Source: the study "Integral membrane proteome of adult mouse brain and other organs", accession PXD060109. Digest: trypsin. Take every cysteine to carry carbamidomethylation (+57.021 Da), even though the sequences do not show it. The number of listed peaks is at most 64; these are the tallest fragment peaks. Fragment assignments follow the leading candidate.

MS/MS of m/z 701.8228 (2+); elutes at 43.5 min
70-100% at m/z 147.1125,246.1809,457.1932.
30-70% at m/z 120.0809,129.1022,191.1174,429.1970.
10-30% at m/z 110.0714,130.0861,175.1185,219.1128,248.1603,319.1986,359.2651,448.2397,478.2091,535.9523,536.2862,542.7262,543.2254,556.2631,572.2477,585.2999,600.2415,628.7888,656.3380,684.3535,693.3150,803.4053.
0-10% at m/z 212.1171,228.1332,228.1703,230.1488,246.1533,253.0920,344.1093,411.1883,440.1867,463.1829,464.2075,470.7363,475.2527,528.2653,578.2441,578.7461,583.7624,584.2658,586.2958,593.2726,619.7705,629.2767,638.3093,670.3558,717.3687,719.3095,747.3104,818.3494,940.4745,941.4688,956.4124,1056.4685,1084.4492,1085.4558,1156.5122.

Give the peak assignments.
{"110.07": "imm H", "120.08": "imm F", "129.10": "y(1)-H2O", "130.09": "y(1)-NH3", "147.11": "y(1)", "191.12": "a(2)", "219.11": "b(2)", "230.15": "y(2)-H2O", "248.16": "y(2)", "253.09": "internal DH", "319.20": "y(3)", "448.24": "y(4)", "463.18": "b(4)", "470.74": "y(8)++", "478.21": "b(8)++", "542.73": "b(9)++", "543.23": "b(9)++ isotope", "572.25": "a(5)", "578.24": "b(10)++", "578.75": "b(10)++ isotope", "583.76": "y(10)-H2O++", "585.30": "y(5)", "600.24": "b(5)", "619.77": "b(11)-H2O++", "656.34": "y(6)", "693.32": "precursor-NH3++", "747.31": "b(6)", "803.41": "y(7)", "818.35": "b(7)", "940.47": "y(8)", "1084.45": "b(9)"}

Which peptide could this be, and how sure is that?
1) FAEDHFAHEATK: near certain

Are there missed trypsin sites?
No site was missed.

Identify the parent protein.
Spectrin alpha chain, erythrocytic 1 (Spta1, P08032), residues 117 to 128.